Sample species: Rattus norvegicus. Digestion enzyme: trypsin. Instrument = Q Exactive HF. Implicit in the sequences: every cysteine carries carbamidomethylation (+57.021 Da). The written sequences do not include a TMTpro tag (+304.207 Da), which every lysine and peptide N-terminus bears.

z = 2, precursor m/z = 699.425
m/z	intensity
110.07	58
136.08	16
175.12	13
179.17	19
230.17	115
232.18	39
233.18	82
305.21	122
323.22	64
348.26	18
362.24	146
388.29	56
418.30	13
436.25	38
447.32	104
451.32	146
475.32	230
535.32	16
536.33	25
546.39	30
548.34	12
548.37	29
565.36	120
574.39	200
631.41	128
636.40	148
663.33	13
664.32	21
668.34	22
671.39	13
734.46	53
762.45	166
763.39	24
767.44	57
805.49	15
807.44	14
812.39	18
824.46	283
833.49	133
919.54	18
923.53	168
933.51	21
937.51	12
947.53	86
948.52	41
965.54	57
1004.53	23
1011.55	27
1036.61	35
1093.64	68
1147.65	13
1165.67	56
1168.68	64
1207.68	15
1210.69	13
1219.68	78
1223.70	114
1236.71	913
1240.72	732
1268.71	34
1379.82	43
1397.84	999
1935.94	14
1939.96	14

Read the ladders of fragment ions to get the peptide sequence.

The precursor m/z of 699.425 at charge 2+ translates to a neutral mass of 1396.835 Da.

In the y series, reading runs from the C-terminus and begins at water plus a proton (19.018):
y1 451.32: +432.30 = K(+304.21)
y2 565.36: +114.04 = N
y3 636.40: +71.04 = A
y4 767.44: +131.04 = M
y5 824.46: +57.02 = G
y6 923.53: +99.07 = V
y7 1036.61: +113.08 = L/I
Gap from the last y ion to MH+: 361.23 = G with the terminal +304.21

b series, N-terminal residue first, counted from a proton (1.007):
b1 362.24: +361.23 = G with the terminal +304.21
b2 475.32: +113.08 = L/I
b3 574.39: +99.07 = V
b4 631.41: +57.02 = G
b5 762.45: +131.04 = M
b6 833.49: +71.04 = A
b7 947.53: +114.04 = N
MH+ less water exceeds the last b ion by 432.30, corresponding to K(+304.21)

GIVGMANK is the matched peptide, and its calculated mass is 1396.836 Da. The masses do not tell L from I, so that choice is not read from the ladders.

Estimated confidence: 99%
Ions assigned: 451.32 (y1); 565.36 (y2); 636.40 (y3); 767.44 (y4); 824.46 (y5); 923.53 (y6); 1036.61 (y7); 362.24 (b1); 475.32 (b2); 574.39 (b3); 631.41 (b4); 762.45 (b5); 833.49 (b6); 947.53 (b7); 548.34 (y2-NH3); 807.44 (y5-NH3); 447.32 (a2); 546.39 (a3); 734.46 (a5); 805.49 (a6); 919.54 (a7); 1397.84 (precursor); 305.21 (intact tag)